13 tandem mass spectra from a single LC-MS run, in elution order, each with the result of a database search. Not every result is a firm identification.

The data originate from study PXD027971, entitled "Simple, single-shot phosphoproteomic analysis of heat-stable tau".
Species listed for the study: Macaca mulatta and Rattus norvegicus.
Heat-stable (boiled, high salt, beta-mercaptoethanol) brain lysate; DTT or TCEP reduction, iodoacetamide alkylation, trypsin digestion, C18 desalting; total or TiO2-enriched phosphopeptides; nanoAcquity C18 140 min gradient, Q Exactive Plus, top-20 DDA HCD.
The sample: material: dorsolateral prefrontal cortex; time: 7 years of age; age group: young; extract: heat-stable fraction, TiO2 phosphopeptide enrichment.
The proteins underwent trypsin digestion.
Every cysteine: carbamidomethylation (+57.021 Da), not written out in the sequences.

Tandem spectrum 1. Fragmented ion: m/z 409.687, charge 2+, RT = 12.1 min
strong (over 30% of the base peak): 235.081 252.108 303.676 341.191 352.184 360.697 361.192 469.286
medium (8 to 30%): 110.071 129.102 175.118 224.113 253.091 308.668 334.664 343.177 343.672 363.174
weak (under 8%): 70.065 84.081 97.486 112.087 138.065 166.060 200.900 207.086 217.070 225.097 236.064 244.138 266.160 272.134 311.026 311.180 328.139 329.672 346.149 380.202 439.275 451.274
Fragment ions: 175.118 = y1; 380.202 = b4; 341.191 = y3-H3PO4; 363.174 = b4-NH3; 360.697 = prec-H3PO4²⁺; 70.065 = imm. P; 84.081 = imm. K-NH3; 110.071 = imm. H; 112.087 = imm. R-NH3
Sequence: HGKGS[Phospho]PR, 0.75

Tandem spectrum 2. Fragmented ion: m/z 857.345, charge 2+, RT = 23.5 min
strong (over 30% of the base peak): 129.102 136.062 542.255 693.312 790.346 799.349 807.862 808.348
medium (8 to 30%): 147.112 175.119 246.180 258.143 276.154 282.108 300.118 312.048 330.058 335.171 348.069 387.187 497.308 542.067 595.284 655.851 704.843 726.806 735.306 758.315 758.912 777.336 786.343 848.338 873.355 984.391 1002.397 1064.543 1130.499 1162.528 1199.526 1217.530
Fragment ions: 147.112 = y1; 276.154 = y2; 542.255 = y4; 873.355 = y7; 1002.397 = y8; 1130.499 = y9; 1217.530 = y10; 129.102 = y1-H2O; 258.143 = y2-H2O; 387.187 = y3-H2O; 984.391 = y8-H2O; 693.312 = y12-H3PO4²⁺; 300.118 = b3-H3PO4; 735.306 = b13-H3PO4²⁺; 808.348 = prec-H3PO4²⁺; 848.338 = prec-H2O²⁺
Sequence: ETS[Phospho]VSKEDTDHEEK, 0.85; or ET[Phospho]SVSKEDTDHEEK, 0.10; or ETSVS[Phospho]KEDTDHEEK, 0.05
These differ only in where the modification sits.

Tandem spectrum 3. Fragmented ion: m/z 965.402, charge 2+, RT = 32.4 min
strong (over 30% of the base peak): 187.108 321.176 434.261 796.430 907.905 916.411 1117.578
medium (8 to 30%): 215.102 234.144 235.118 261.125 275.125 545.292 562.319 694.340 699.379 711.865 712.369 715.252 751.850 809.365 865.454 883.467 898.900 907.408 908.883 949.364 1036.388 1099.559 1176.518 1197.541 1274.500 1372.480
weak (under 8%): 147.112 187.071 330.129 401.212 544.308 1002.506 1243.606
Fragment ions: 147.112 = y1; 234.144 = y2; 321.176 = y3; 434.261 = y4; 562.319 = y5; 699.379 = y6; 796.430 = y7; 883.467 = y8; 1117.578 = y10; 215.102 = b2; 330.129 = b3; 544.308 = y5-H2O; 545.292 = y5-NH3; 865.454 = y8-H2O; 1002.506 = y9-H2O; 1099.559 = y10-H2O; 1243.606 = y12-H3PO4; 694.340 = y14-H3PO4²⁺; 751.850 = y15-H3PO4²⁺; 809.365 = y16-H3PO4²⁺; 715.252 = b8-H3PO4; 949.364 = b10-H3PO4; 1036.388 = b11-H3PO4; 187.108 = a2; 916.411 = prec-H3PO4²⁺; 235.118 = int PH
Sequence: DVDDGSGS[Phospho]PHSPHQLSSK, 0.80; or DVDDGSGSPHS[Phospho]PHQLSSK, 0.15
These differ only in where the modification sits.

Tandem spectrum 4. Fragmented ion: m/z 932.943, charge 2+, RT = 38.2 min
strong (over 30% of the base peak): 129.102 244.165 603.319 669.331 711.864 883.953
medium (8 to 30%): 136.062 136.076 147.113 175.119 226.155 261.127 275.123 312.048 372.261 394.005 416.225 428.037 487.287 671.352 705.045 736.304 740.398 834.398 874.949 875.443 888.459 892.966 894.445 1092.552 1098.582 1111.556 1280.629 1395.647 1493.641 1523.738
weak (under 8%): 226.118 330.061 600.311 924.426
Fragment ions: 147.113 = y1; 244.165 = y2; 372.261 = y3; 487.287 = y4; 1098.582 = y11; 600.311 = b6; 1493.641 = b15; 129.102 = y1-H2O; 226.155 = y2-H2O; 740.398 = y15-H3PO4²⁺; 669.331 = b7-H3PO4; 894.445 = b10-H3PO4; 1280.629 = b14-H3PO4; 1395.647 = b15-H3PO4; 1523.738 = b16-H3PO4; 883.953 = prec-H3PO4²⁺; 924.426 = prec-NH3²⁺; 226.118 = int PAG
Sequence: TADGRVS[Phospho]PAGGTLDDKPK, 0.90

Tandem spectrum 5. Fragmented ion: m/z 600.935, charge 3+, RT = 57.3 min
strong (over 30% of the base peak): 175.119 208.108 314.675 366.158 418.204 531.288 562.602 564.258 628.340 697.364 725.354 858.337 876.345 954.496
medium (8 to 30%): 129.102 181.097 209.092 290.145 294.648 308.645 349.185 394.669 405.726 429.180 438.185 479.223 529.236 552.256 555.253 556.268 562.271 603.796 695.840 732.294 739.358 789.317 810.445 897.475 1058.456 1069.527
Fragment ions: 175.119 = y1; 290.145 = y2; 418.204 = y3; 531.288 = y4; 628.340 = y5; 314.675 = y5²⁺; 697.364 = y6-H3PO4; 349.185 = y6-H3PO4²⁺; 810.445 = y7-H3PO4; 405.726 = y7-H3PO4²⁺; 897.475 = y8-H3PO4; 954.496 = y9-H3PO4; 1069.527 = y10-H3PO4; 603.796 = y11-H3PO4²⁺; 695.840 = y13-H3PO4²⁺; 739.358 = y14-H3PO4²⁺; 208.108 = b2-H2O; 209.092 = b2-NH3; 479.223 = b5-H2O; 308.645 = b6-H2O²⁺; 732.294 = b7-NH3; 366.158 = b7-H2O²⁺; 789.317 = b8-NH3; 394.669 = b8-H2O²⁺; 876.345 = b9-NH3; 438.185 = b9-H2O²⁺
Sequence: QPSPSHDGSLS[Phospho]PLQDR, 0.99

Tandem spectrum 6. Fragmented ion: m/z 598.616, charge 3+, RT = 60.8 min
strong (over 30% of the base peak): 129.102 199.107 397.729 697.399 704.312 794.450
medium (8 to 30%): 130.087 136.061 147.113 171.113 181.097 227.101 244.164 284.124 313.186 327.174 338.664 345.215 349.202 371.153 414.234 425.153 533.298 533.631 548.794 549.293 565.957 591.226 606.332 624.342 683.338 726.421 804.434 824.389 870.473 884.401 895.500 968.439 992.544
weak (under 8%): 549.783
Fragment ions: 147.113 = y1; 244.164 = y2; 697.399 = y6; 349.202 = y6²⁺; 794.450 = y7; 397.729 = y7²⁺; 895.500 = y8; 992.544 = y9; 425.153 = b3; 129.102 = y1-H2O; 130.087 = y1-NH3; 327.174 = b3-H3PO4; 591.226 = b5-H3PO4; 704.312 = b6-H3PO4; 565.957 = prec-H3PO4³⁺; 171.113 = int PT-CO; 181.097 = int PT-H2O; 199.107 = int PT; 227.101 = int EP
Sequence: SRT[Phospho]PS[Phospho]LPTPPAREPK, 0.50; or S[Phospho]RTPS[Phospho]LPTPPAREPK, 0.45
These differ only in where the modification sits.

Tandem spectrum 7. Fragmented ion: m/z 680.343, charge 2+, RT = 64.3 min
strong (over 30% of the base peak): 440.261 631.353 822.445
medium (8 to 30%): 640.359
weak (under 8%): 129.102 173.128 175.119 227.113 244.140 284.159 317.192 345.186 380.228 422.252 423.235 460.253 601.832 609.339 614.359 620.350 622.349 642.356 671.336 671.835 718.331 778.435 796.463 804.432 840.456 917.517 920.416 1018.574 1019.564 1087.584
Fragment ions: 175.119 = y1; 440.261 = y4; 718.331 = y6; 244.140 = b2; 345.186 = b3; 642.356 = b6; 920.416 = b8; 422.252 = y4-H2O; 423.235 = y4-NH3; 620.350 = y6-H3PO4; 917.517 = y9-H3PO4; 1018.574 = y10-H3PO4; 227.113 = b2-NH3; 822.445 = b8-H3PO4; 460.253 = b9-H3PO4²⁺; 1087.584 = b11-H3PO4; 317.192 = a3; 614.359 = a6; 631.353 = prec-H3PO4²⁺; 671.336 = prec-H2O²⁺; 671.835 = prec-H2O²⁺+i
Sequence: SRTPSLPT[Phospho]PPAR, 0.99

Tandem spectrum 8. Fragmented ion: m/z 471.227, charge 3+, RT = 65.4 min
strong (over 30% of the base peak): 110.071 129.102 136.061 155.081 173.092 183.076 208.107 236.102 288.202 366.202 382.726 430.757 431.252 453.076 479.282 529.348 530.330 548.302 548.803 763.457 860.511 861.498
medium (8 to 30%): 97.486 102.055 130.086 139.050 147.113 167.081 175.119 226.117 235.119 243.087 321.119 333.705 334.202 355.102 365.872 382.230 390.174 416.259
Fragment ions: 175.119 = y1; 288.202 = y2; 416.259 = y3; 529.348 = y4; 333.705 = y5²⁺; 763.457 = y6; 382.230 = y6²⁺; 860.511 = y7; 430.757 = y7²⁺; 479.282 = y8²⁺; 183.076 = b2-H2O; 102.055 = a1; 173.092 = a2; 110.071 = imm. H
Sequence: EASS[Phospho]PPPHIQLR, 0.65; or EAS[Phospho]SPPPHIQLR, 0.30
These differ only in where the modification sits.

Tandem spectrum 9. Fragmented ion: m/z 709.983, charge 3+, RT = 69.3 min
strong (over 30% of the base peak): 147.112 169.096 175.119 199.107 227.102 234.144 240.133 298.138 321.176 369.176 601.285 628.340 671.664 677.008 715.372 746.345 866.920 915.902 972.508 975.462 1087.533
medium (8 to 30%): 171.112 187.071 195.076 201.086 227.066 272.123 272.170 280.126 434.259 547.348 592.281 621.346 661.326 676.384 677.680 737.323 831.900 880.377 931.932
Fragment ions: 147.112 = y1; 234.144 = y2; 321.176 = y3; 434.259 = y4; 547.348 = y5; 676.384 = y6; 880.377 = y16²⁺; 915.902 = y17²⁺; 169.096 = b2; 298.138 = b3; 369.176 = b4; 975.462 = y9-H3PO4; 746.345 = y14-H3PO4²⁺; 866.920 = y17-H3PO4²⁺; 280.126 = b3-H2O; 171.112 = int AV; 199.107 = int PE-CO; 201.086 = int EA; 227.102 = int PE; 272.123 = int EAA
Sequence: APEAAVSEDGKS[Phospho]DDELLSSK, 0.85; or APEAAVS[Phospho]EDGKSDDELLSSK, 0.10
These differ only in where the modification sits.

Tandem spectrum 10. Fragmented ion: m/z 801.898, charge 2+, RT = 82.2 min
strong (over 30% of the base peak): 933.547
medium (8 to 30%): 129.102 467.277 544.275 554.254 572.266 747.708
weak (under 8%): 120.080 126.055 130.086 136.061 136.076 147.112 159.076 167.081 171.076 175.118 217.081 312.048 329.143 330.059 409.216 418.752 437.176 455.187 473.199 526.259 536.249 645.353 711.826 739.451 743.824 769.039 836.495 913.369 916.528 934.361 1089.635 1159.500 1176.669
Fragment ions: 175.118 = y1; 836.495 = y8; 418.752 = y8²⁺; 933.547 = y9; 467.277 = y9²⁺; 1089.635 = y11; 1176.669 = y12; 159.076 = b2; 916.528 = y9-NH3; 329.143 = b4-H3PO4; 473.199 = b6-H3PO4; 572.266 = b7-H3PO4
Sequence: SAS[Phospho]TSGVPPPSVAPLR, 0.45; or SAST[Phospho]SGVPPPSVAPLR, 0.40; or S[Phospho]ASTSGVPPPSVAPLR, 0.10
These differ only in where the modification sits.

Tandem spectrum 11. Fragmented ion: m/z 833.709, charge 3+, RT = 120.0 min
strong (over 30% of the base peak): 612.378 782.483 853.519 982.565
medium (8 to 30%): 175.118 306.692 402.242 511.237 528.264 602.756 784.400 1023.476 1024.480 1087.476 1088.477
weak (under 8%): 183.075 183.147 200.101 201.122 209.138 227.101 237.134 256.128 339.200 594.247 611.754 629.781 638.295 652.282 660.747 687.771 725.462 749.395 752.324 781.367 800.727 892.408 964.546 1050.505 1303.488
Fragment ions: 175.118 = y1; 402.242 = y3; 612.378 = y5; 306.692 = y5²⁺; 725.462 = y6; 782.483 = y7; 853.519 = y8; 982.565 = y9; 528.264 = b4; 964.546 = y9-H2O; 511.237 = b4-NH3; 781.367 = b7-H3PO4; 660.747 = b11-H3PO4²⁺; 339.200 = int PLQ
Sequence: QGWRPS[Phospho]SQEDS[Phospho]VEAGLPLQVR, 0.50; or QGWRPSS[Phospho]QEDS[Phospho]VEAGLPLQVR, 0.45; or QGWRPS[Phospho]S[Phospho]QEDSVEAGLPLQVR, 0.05
These differ only in where the modification sits.

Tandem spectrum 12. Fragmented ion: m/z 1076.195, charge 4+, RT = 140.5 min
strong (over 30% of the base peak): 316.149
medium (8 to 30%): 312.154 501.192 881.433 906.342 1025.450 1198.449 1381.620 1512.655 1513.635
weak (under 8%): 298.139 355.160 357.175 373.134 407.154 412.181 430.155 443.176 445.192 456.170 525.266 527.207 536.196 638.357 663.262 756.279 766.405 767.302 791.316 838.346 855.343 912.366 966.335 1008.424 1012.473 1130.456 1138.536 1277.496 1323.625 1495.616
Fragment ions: 316.149 = y3; 445.192 = y4; 373.134 = b3; 430.155 = b4; 501.192 = b5; 855.343 = b8; 912.366 = b9; 1025.450 = b10; 1138.536 = b11; 1381.620 = b13; 1512.655 = b14; 298.139 = y3-H2O; 1008.424 = b10-NH3; 312.154 = int PVD; 355.160 = int PQE; 357.175 = int LQD; 407.154 = int YQD; 412.181 = int PQEG; 443.176 = int PSEE; 456.170 = int PDNE; 525.266 = int PQEGI; 527.207 = int PDNEA; 536.196 = int QDYE; 663.262 = int PSEEGY
Sequence: NEEGAPQEGILQDMPVDPDNEAYEM[Oxidation]PSEEGYQDYEPEA, 0.85

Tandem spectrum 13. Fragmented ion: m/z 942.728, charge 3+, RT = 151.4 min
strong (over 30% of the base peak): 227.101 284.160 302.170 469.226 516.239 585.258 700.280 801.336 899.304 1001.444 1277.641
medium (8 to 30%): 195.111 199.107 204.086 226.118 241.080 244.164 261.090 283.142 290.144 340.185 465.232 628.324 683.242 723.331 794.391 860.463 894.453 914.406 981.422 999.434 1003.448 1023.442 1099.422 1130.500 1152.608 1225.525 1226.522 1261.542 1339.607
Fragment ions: 290.144 = y2; 516.239 = y4; 683.242 = y5; 899.304 = y7; 1099.422 = y9; 801.336 = y13²⁺; 302.170 = b3; 465.232 = b4; 999.434 = b8; 1225.525 = b10; 585.258 = y5-H3PO4; 700.280 = y6-H3PO4; 914.406 = y8-H3PO4; 1001.444 = y9-H3PO4; 1130.500 = y10-H3PO4; 1261.542 = y11-H3PO4; 284.160 = b3-H2O; 723.331 = b6-H2O; 981.422 = b8-H2O; 199.107 = int EP-CO; 227.101 = int EP; 261.090 = int EM; 340.185 = int PEL; 469.226 = int EPEL
Sequence: TSLYFEEEPELEMESLTDS[Phospho]PEDR, 0.99